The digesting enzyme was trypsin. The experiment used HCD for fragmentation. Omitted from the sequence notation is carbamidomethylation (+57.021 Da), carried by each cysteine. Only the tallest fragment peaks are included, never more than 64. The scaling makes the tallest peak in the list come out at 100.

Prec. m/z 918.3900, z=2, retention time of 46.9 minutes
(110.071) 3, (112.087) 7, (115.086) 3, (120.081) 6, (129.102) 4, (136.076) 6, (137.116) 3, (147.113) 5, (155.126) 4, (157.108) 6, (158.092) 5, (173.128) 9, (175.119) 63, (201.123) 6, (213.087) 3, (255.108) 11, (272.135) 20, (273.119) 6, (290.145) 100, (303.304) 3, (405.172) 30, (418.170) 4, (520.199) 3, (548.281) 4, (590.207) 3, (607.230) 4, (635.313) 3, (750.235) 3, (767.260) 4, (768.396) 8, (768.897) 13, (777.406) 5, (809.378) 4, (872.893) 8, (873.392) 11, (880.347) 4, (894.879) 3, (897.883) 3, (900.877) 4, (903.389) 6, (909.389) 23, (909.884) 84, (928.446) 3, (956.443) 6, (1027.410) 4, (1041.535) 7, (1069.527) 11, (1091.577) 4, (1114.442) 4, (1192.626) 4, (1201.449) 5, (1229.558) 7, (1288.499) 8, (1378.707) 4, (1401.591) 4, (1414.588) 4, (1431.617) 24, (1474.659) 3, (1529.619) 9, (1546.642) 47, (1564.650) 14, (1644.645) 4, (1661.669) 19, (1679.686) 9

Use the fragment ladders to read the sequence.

Since the precursor at m/z 918.3900 has charge 2+, its neutral mass is 1834.765 Da.

The y-ion series, read from the C-terminus, with a start of 19.018 (water plus a proton):
y1 175.119: +156.101 = R
y2 290.145: +115.026 = D
y3 405.172: +115.027 = D
y4 520.199: +115.027 = D
y5 607.230: +87.031 = S
y6 767.260: +160.030 = C(+57.02)
y7 880.347: +113.087 = L/I
y8 1027.410: +147.063 = F
y9 1114.442: +87.032 = S
y11 1288.499: +174.057 = perhaps S + S
y12 1401.591: +113.092 = L/I
y13 1564.650: +163.059 = Y
y14 1679.686: +115.036 = D
The whole peptide (MH+) lies 156.09 above the last y ion, matching R

The b series goes from the N-terminus, and its starting value is a proton (1.007):
b2 272.135: +271.128 = a gap that may be D + R (this step gives no order)
b4 548.281: +276.146 = a gap that may be L/I + Y (this step gives no order)
b5 635.313: +87.032 = S
b7 809.378: +174.065 = perhaps S + S
b8 956.443: +147.065 = F
b9 1069.527: +113.084 = L/I
b10 1229.558: +160.031 = C(+57.02)
b12 1431.617: +202.059 = a gap that may be A + M, or D + S (this step gives no order)
b13 1546.642: +115.025 = D
b14 1661.669: +115.027 = D
The whole peptide (MH+ - H2O) lies 156.09 above the last b ion, matching R

Given the precursor mass, the b ion at 635.313 and the y ion at 1114.442 break bonds that are 87.03 apart: S

This spectrum was matched to RDYLSSSFLCSDDDR, which has a computed mass of 1834.779 Da. Telling L from I takes more than these masses.

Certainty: probable, 90%
Fragment ions: y1 at 175.119, y2 at 290.145, y3 at 405.172, y4 at 520.199, y5 at 607.230, y6 at 767.260, y7 at 880.347, y8 at 1027.410, y9 at 1114.442, y11 at 1288.499, y12 at 1401.591, y13 at 1564.650, y14 at 1679.686, b2 at 272.135, b4 at 548.281, b5 at 635.313, b7 at 809.378, b8 at 956.443, b9 at 1069.527, b10 at 1229.558, b12 at 1431.617, b13 at 1546.642, b14 at 1661.669, y1-H2O at 157.108, y1-NH3 at 158.092, y2-NH3 at 273.119, y5-NH3 at 590.207, y6-NH3 at 750.235, b2-NH3 at 255.108, b3-NH3 at 418.170, b12-NH3 at 1414.588, b13-NH3 at 1529.619, b14-NH3 at 1644.645, a8 at 928.446, a9 at 1041.535, p-H2O++ at 909.389, p-NH3++ at 909.884, internal LS-CO at 173.128, internal LS at 201.123, R-NH3 immonium at 112.087, F immonium at 120.081, Y immonium at 136.076